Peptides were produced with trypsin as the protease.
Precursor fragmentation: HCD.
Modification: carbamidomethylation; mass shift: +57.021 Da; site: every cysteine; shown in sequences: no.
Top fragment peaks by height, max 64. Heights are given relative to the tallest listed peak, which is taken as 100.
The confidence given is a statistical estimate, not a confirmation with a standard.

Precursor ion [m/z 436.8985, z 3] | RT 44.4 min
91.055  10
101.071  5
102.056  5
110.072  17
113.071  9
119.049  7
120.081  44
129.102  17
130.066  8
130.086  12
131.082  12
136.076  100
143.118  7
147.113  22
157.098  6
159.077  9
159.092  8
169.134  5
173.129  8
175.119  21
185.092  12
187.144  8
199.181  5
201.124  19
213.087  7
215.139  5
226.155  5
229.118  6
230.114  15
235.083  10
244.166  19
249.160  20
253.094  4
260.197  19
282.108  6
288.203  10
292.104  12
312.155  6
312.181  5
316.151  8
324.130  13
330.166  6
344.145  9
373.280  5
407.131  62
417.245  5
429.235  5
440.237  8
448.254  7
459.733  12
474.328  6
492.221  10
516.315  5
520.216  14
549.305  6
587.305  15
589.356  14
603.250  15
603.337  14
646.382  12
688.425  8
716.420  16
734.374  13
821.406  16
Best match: HN[-17.0265]GDLTVDTIIK 0.70
Peak labels: 407.131: b4, 147.113: y1, 260.197: y2, 129.102: y1-H2O, 110.072: immonium H, 603.250: b6-H2O, 520.216: b5, 589.356: y5, 292.104: b3, 130.086: y1-NH3, 235.083: b2, 492.221: a5, 316.151: internal TVD, 187.144: y3^2, 688.425: y6, 474.328: y4, 330.166: internal DLT, 312.155: internal DLT-H2O, 429.235: internal DLTV, 373.280: y3